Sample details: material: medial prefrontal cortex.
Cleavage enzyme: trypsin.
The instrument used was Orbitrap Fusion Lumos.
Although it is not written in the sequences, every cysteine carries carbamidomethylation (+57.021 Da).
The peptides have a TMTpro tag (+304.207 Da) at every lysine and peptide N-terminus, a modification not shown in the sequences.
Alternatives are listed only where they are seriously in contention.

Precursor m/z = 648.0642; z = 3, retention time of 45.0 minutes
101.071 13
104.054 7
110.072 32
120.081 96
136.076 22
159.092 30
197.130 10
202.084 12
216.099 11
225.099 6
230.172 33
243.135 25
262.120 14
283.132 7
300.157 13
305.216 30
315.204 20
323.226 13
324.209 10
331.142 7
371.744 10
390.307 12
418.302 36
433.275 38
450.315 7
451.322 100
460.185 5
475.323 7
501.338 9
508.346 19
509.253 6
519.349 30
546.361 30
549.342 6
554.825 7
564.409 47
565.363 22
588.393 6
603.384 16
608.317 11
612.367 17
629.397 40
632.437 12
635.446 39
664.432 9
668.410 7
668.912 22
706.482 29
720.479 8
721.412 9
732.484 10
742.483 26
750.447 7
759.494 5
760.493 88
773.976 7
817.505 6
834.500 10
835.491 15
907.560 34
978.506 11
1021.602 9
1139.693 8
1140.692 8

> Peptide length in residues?
The peptide has 12 residues.

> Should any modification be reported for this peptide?
No reportable modification.

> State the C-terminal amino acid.
K = lysine.

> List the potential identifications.
QLTIFNSQAAIK (prob. 99%)

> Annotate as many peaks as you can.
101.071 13 imm Q
104.054 7 unknown
110.072 32 unknown
120.081 96 imm F
136.076 22 unknown
159.092 30 unknown
197.130 10 unknown
202.084 12 int. NS
216.099 11 int. SQ
225.099 6 unknown
230.172 33 unknown
243.135 25 unknown
262.120 14 int. FN
283.132 7 unknown
300.157 13 unknown
305.216 30 whole tag
315.204 20 unknown
323.226 13 unknown
324.209 10 unknown
331.142 7 unknown
371.744 10 unknown
390.307 12 unknown
418.302 36 unknown
433.275 38 b1+
450.315 7 unknown
451.322 100 y1+
460.185 5 unknown
475.323 7 unknown
501.338 9 unknown
508.346 19 unknown
509.253 6 unknown
519.349 30 unknown
546.361 30 b2+
549.342 6 unknown
554.825 7 unknown
564.409 47 y2+
565.363 22 unknown
588.393 6 unknown
603.384 16 unknown
608.317 11 unknown
612.367 17 unknown
629.397 40 b3-H2O+
632.437 12 unknown
635.446 39 y3+
664.432 9 unknown
668.410 7 unknown
668.912 22 unknown
706.482 29 y4+
720.479 8 unknown
721.412 9 unknown
732.484 10 unknown
742.483 26 b4-H2O+
750.447 7 unknown
759.494 5 unknown
760.493 88 b4+
773.976 7 unknown
817.505 6 y5-NH3+
834.500 10 unknown
835.491 15 unknown
907.560 34 b5+
978.506 11 unknown
1021.602 9 b6+
1139.693 8 unknown
1140.692 8 unknown

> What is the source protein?
Neurexin-2 (Nrxn2, E9Q7X7), residues 1285 to 1296; number of other genes with the same peptide: 2.

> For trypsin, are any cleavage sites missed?
No missed sites.